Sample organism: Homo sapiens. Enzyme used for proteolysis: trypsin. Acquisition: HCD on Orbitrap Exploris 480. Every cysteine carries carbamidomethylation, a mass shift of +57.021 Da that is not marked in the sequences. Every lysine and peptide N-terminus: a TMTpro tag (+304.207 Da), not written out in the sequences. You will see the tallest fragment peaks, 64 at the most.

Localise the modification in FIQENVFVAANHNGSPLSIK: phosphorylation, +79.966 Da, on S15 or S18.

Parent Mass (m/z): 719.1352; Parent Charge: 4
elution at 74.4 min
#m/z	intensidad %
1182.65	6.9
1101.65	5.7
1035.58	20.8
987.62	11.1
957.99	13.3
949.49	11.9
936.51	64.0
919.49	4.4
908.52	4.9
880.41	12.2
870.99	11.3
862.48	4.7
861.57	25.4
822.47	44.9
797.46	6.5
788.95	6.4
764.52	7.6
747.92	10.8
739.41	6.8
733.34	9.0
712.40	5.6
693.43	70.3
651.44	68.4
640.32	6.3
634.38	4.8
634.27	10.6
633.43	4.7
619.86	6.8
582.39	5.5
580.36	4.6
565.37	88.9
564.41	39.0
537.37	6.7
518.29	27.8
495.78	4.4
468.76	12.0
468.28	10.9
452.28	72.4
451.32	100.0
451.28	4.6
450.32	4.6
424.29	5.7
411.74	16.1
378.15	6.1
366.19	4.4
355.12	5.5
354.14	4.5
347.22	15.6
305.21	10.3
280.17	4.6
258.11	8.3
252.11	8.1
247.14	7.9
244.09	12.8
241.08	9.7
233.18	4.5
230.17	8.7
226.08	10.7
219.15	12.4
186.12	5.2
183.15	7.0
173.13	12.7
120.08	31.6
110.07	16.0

Answer: S15 (FIQENVFVAANHNGS[+79.9663]PLSIK). The signal assigned to y3 at 651.44, y4 at 764.52 and y5 at 861.57 is compatible with S15 and not with S18.

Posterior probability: 99%
Ions assigned: 451.32 y1 +K | 564.41 y2 +I | 651.44 y3 +S | 764.52 y4 +L | 861.57 y5 +P | 452.28 b1 +F | 565.37 b2 +I | 693.43 b3 +Q | 822.47 b4 +E | 936.51 b5 +N | 1035.58 b6 +V | 1182.65 b7 +F | 633.43 y3-H2O | 987.62 y7-H3PO4 | 1101.65 y8-H3PO4 | 619.86 y9-H3PO4(2+) | 712.40 y11-H3PO4(2+) | 747.92 y12-H3PO4(2+) | 797.46 y13-H3PO4(2+) | 870.99 y14-H3PO4(2+) | 919.49 b5-NH3 | 957.99 b15-H3PO4(2+) | 424.29 a1 | 537.37 a2 | 908.52 a5 | 219.15 internal-VF-CO | 226.08 internal-EN-H2O | 244.09 internal-EN | 247.14 internal-VF | 252.11 internal-NH | 258.11 internal-QE | 110.07 immonium H | 120.08 immonium F | 305.21 whole tag